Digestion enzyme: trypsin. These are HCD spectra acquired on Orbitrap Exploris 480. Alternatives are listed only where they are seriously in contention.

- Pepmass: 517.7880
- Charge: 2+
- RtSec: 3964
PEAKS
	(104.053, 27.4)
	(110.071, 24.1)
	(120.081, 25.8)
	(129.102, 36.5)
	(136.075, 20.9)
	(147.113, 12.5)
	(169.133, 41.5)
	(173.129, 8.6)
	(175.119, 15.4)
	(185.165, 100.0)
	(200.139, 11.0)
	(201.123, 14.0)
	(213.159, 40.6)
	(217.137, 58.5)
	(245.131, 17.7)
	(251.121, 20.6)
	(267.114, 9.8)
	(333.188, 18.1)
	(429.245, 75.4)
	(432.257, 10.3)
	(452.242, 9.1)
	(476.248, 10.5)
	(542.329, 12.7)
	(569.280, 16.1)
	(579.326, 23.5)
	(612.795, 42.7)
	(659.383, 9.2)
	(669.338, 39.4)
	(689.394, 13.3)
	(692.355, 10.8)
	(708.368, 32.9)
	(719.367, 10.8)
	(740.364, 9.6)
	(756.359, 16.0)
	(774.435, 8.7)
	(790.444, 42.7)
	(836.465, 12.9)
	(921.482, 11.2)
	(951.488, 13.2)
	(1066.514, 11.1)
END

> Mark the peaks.
147.113 [y1 +K]; 429.245 [y4 +PNA]; 542.329 [y5 +I]; 689.394 [y6 +F]; 790.444 [y7 +T]; 921.482 [y8 +M]; 245.131 [b2 +IM]; 129.102 [y1-18]; 200.139 [y2-18]; 201.123 [y2-17]; 452.242 [y8-18(2+)]; 217.137 [a2]; 104.053 [Imm-M]; 120.081 [Imm-F]

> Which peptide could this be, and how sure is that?
IMTFIPNAK (prob. 99%)
Apparently also in the isolation window: LVLSADDKEFVGTR (3+), giving 175.119 [y1]; 213.159 [b2]; 333.188 [y3]; 432.257 [y4]; 579.326 [y5]; 708.368 [y6]; 836.465 [y7]; 951.488 [y8]; 1066.514 [y9]